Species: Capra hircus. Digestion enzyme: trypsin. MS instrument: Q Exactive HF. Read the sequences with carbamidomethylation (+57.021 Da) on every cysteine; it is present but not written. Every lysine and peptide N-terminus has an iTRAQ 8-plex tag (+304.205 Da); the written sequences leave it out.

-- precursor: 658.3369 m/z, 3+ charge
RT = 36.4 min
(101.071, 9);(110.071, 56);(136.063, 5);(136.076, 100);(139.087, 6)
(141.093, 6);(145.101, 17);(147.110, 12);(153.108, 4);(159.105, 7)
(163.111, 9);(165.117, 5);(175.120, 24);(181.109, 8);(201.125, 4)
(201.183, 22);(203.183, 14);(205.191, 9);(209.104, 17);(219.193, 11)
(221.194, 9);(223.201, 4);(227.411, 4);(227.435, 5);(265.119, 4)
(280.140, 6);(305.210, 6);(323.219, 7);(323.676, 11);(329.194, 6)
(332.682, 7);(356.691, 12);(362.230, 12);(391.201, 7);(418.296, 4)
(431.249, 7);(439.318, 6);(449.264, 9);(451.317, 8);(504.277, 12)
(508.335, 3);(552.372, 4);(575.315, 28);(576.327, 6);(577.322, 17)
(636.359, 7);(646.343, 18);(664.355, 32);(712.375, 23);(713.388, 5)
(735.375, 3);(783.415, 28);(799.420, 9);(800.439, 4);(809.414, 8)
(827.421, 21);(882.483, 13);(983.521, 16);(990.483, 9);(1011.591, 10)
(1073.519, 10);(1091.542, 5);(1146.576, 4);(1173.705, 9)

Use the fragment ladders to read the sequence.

The precursor has m/z 658.3369 and charge 3+, which gives a neutral mass of 1971.989 Da.

y ladder from the C-terminus, baseline water + proton = 19.018:
y1 175.120: +156.102 = R
y3 391.201: +216.081 = a gap that could be D + T, or E + S
y4 504.277: +113.076 = L/I
y5 575.315: +71.038 = A
y6 712.375: +137.060 = H
y7 783.415: +71.040 = A
y8 882.483: +99.068 = V
y9 983.521: +101.038 = T
y10 1146.576: +163.055 = Y
Final y -> MH+: 826.42 = a gap of unknown composition

b series from the N-terminal end, starting value H+ (1.007):
b1 362.230: +361.223 = G with the terminal +304.21
b2 449.264: +87.034 = S
b3 577.322: +128.058 = Q
b4 664.355: +87.033 = S
b5 827.421: +163.066 = Y
b6 990.483: +163.062 = Y
b7 1091.542: +101.059 = T

Partial sequence: GSQSYYTVAHAL[gap 216.081]R. Any L could be I.

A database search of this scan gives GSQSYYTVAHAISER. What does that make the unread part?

Gap 216.081 -> SE (216.075)
Calculated mass 1971.996 Da; observed 1971.989 Da.

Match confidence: near certain
Peaks accounted for: 175.120 y1, 391.201 y3, 504.277 y4, 575.315 y5, 712.375 y6, 356.691 y6²⁺, 783.415 y7, 882.483 y8, 983.521 y9, 1146.576 y10, 362.230 b1, 449.264 b2, 577.322 b3, 664.355 b4, 827.421 b5, 990.483 b6, 1091.542 b7, 735.375 b11²⁺, 431.249 b2-H2O, 646.343 b4-H2O, 809.414 b5-H2O, 1073.519 b7-H2O, 636.359 a4, 799.420 a5, 181.109 int AH-CO, 201.125 int TV, 209.104 int AH, 265.119 int YT, 280.140 int AHA, 101.071 Imm-Q, 110.071 Imm-H, 136.076 Imm-Y